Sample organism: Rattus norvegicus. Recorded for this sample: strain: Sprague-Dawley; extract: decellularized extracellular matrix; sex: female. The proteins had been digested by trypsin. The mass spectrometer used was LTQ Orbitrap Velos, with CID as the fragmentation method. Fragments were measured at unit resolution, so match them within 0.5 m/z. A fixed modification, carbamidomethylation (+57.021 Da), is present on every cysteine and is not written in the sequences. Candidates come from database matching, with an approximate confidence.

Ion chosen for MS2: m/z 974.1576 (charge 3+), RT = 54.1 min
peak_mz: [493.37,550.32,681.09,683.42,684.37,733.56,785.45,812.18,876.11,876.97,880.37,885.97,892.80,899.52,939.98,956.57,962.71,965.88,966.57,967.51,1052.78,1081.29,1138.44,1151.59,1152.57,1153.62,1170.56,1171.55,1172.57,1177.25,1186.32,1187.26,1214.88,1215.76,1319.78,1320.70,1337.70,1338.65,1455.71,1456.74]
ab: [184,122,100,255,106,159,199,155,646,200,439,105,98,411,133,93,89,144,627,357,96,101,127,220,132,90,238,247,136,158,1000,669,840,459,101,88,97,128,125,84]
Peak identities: y(7)+ 683.42, y(10)+ 966.57, y(13)+ 1151.59, y(15)+ 1337.70, y(16)++ 733.56, y(19)++ 876.11, y(20)++ 939.98, y(23)++ 1052.78, y(24)++ 1081.29, y(26)++ 1186.32, y(27)++ 1214.88, y(29)+++ 880.37, y(30)+++ 899.52, b(6)+ 493.37, b(7)+ 550.32, b(14)+ 1170.56, b(17)+ 1455.71, y(26)-H2O++ 1177.25, y(29)++ or y(15)-H2O+ 1319.78, y(7)+ isotope 684.37, y(10)+ isotope 967.51, b(17)+ isotope 1456.74
Proposed peptide: GPAGPIGPP(+15.99)GPAGQP(+15.99)GDKGEGGAP(+15.99)GLP(+15.99)GIAGPR [long shot, 35%]